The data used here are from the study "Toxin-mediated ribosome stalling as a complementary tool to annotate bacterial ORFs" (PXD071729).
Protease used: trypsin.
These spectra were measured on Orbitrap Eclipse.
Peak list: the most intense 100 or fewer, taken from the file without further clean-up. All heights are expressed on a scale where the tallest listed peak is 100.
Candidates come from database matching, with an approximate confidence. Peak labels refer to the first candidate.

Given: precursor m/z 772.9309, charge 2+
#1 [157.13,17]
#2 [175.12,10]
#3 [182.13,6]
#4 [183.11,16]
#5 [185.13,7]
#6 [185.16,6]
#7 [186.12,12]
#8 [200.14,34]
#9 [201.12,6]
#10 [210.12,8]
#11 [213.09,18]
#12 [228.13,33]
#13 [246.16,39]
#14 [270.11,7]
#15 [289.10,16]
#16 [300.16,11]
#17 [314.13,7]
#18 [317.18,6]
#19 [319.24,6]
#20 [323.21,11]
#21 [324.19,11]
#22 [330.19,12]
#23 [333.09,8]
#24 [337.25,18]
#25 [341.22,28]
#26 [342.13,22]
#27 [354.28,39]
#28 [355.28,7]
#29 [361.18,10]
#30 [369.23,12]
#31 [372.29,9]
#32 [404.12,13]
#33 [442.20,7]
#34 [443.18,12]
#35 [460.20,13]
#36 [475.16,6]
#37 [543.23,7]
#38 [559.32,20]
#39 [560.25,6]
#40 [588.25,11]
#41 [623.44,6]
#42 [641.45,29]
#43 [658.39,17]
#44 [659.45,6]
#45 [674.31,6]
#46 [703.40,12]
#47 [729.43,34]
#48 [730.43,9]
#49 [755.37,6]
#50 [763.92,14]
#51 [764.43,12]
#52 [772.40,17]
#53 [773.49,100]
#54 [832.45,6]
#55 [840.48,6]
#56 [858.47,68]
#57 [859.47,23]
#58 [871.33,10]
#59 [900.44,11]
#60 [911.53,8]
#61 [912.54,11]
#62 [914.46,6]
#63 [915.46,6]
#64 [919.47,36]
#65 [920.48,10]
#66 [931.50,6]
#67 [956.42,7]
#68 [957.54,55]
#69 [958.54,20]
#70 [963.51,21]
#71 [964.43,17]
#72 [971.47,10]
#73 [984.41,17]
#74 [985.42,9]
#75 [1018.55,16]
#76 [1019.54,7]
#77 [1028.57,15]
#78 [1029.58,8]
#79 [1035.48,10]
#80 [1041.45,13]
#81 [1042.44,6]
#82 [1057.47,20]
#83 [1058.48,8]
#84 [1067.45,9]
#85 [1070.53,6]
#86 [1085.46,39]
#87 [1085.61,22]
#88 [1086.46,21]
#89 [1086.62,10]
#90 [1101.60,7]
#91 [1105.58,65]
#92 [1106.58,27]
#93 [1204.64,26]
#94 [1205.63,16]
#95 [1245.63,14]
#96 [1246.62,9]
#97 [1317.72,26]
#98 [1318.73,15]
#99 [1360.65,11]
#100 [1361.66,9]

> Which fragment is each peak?
703.40 is y7, 832.45 is y8, 919.47 is y9, 1018.55 is y10, 1105.58 is y11, 1204.64 is y12, 1317.72 is y13, 228.13 is b2, 341.22 is b3, 210.12 is b2-H2O, 323.21 is b3-H2O, 324.19 is b3-NH3, 200.14 is a2, 763.92 is p-H2O++, 764.43 is p-H2O++ isotope, 920.48 is y9 isotope, 1019.54 is y10 isotope, 1106.58 is y11 isotope, 1318.73 is y13 isotope

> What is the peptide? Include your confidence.
* QVLVSVSESGAELVK [firm, 99%]
Likely interfering peptide: ALDC(+57.02)GAVEAVVVDAR, 2+, precursor 772.89. Ions: 175.12 is y1, 185.13 is b2, 246.16 is y2, 300.16 is b3, 361.18 is y3, 559.32 is y5, 588.25 is b6, 658.39 is y6, 729.43 is y7, 858.47 is y8, 957.54 is y9, 1028.57 is y10, 1245.63 is y12, 1360.65 is y13